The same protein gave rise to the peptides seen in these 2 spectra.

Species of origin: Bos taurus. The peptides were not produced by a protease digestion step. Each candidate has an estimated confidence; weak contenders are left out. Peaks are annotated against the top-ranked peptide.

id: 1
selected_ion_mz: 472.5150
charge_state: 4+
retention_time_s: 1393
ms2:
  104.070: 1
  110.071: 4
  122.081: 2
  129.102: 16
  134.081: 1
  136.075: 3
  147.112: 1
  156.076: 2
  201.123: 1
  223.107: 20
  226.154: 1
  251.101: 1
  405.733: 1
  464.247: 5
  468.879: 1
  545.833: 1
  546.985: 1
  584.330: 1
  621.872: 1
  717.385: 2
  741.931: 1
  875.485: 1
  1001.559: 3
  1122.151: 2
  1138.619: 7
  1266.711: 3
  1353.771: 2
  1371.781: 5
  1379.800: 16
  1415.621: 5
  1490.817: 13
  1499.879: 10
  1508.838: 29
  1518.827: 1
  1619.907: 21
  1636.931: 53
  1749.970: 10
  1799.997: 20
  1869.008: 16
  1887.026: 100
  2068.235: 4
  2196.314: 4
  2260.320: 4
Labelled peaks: 110.071 (immonium H), 136.075 (immonium Y), 156.076 (y1), 223.107 (a2), 251.101 (b2), 1001.559 (y7), 1138.619 (y8), 1266.711 (y9), 1379.800 (y10), 1490.817 (y11-H2O), 1508.838 (y11), 1619.907 (y12-NH3), 1636.931 (y12), 1799.997 (y13), 1887.026 (precursor)
Assignment: SYKELKHERLRKYH
Probability: 99%

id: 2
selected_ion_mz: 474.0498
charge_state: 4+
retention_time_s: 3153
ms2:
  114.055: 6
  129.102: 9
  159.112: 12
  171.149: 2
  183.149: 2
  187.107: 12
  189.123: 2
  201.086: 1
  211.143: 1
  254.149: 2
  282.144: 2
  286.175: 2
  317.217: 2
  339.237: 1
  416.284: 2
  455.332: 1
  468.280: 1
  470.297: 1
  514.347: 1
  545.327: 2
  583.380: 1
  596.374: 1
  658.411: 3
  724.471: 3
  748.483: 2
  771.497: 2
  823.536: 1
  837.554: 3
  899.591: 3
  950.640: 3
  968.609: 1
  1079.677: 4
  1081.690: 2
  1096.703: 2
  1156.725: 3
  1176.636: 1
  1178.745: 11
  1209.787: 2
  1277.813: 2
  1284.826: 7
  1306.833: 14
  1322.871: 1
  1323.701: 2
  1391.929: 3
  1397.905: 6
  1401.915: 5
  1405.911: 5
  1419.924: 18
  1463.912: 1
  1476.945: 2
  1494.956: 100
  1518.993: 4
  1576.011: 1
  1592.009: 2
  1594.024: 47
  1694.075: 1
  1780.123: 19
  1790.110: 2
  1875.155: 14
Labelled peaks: 114.055 (b1), 159.112 (y3^2), 183.149 (int. PL-CO), 187.107 (int. SV), 189.123 (y2), 201.086 (b2), 211.143 (int. PL), 282.144 (b3-H2O), 286.175 (int. SVV), 317.217 (y3), 339.237 (int. PLK), 416.284 (y4), 468.280 (int. PLKE), 470.297 (int. LEVK), 514.347 (y9^2), 545.327 (y5), 596.374 (int. PLKEK), 658.411 (y6), 724.471 (int. PLKEKK), 771.497 (y7), 899.591 (y8), 1156.725 (y10), 1284.826 (y11), 1397.905 (y12), 1476.945 (y13-H2O), 1494.956 (y13), 1576.011 (y14-H2O), 1594.024 (y14), 1780.123 (y16)
Assignment: (+42.01)-ASVVPLKEKKLLEVKLG
Probability: 99%

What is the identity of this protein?
ATP synthase F(0) complex subunit f, mitochondrial (ATP5MF, Q28851).

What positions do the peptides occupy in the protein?
ASVVPLKEKKLLEVKLG (2-18), SYKELKHERLRKYH (75-88).

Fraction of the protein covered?
The coverage comes to 31 of 88 residues, or 35%.